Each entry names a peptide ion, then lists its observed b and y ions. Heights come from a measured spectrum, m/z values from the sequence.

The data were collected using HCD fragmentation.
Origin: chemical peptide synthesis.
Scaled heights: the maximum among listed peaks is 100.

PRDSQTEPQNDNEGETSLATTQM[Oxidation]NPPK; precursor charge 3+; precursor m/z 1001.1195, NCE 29
244.1656 7 y2
254.1611 3 b2
341.2183 42 y3
369.1881 3 b3
455.2613 8 y4
456.2145 2 b8 2+
584.2787 8 b5
602.2966 8 y5
602.3055 8 y11 2+
634.7787 6 b11 2+
685.3264 11 b6
691.8002 3 b12 2+
730.3552 6 y6
756.3215 17 b13 2+
784.8322 4 b14 2+
814.3690 100 b7
831.4029 18 y7
849.3535 19 b15 2+
899.8774 12 b16 2+
932.4506 35 y8
943.3934 12 b17 2+
981.9391 5 y18 2+
999.9354 7 b18 2+
1003.4877 51 y9
1035.4540 10 b19 2+
1039.4803 12 b9
1085.9778 16 b20 2+
1094.4948 21 y20 2+
1116.5718 17 y10
1153.5232 5 b10
1203.6038 20 y11
1268.5502 10 b11
1304.6515 14 y12
1331.0701 4 b24 2+
1382.5931 3 b12
1490.7156 10 y14
1511.6357 6 b13
1697.6997 3 b15

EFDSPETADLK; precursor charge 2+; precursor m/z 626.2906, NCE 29
147.1128 8 y1
260.1969 20 y2
277.1183 6 b2
375.2238 8 y3
387.2056 30 y7 2+
392.1452 3 b3
430.7216 8 y8 2+
446.2609 8 y4
547.3086 18 y5
676.3512 12 y6
773.4039 100 y7
860.4360 28 y8
975.4630 43 y9
1105.4684 1 b10
1122.5314 2 y10

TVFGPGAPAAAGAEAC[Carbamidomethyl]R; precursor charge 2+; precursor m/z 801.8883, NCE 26
175.1190 4 y1
201.1234 11 b2
335.1496 2 y2
405.2133 3 b4
406.1867 2 y3
487.2296 7 y10 2+
535.2293 3 y4
559.2875 2 b6
599.7853 31 y13 2+
628.2960 22 y14 2+
630.3246 10 b7
663.2879 8 y6
701.8303 23 y15 2+
734.3250 9 y7
805.3621 7 y8
876.3992 4 y9
973.4520 100 y10
1044.4891 7 y11
1101.5106 5 y12
1198.5634 16 y13
1255.5848 9 y14
1402.6532 5 y15

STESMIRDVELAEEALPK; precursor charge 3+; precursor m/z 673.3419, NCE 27
147.1128 23 y1
189.0870 30 b2
244.1656 57 y2
357.2496 9 y3
428.2867 10 y4
557.3293 10 y5
574.7662 18 b10 2+
631.3083 10 b11 2+
685.3698 13 y12 2+
686.3719 30 y6
741.9117 24 y13 2+
757.4091 36 y7
807.4320 20 y14 2+
831.3880 10 b15 2+
850.9480 57 y15 2+
870.4931 13 y8
915.4693 100 y16 2+
920.4142 8 b8
999.5357 21 y9
1148.5253 29 b10
1261.6093 8 b11

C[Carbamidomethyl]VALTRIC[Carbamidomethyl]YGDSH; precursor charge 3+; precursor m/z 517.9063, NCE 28
156.0768 20 y1
243.1088 18 y2
260.1064 15 b2
331.1435 9 b3
351.1918 1 b6 2+
358.1357 1 y3
415.1572 3 y4
444.2275 1 b4
504.2218 2 y8 2+
554.7457 13 y9 2+
578.2205 2 y5
611.2877 17 y10 2+
646.8062 100 y11 2+
696.3405 8 y12 2+
738.2512 2 y6
851.3352 1 y7
1108.4840 1 y9
1137.5543 8 b9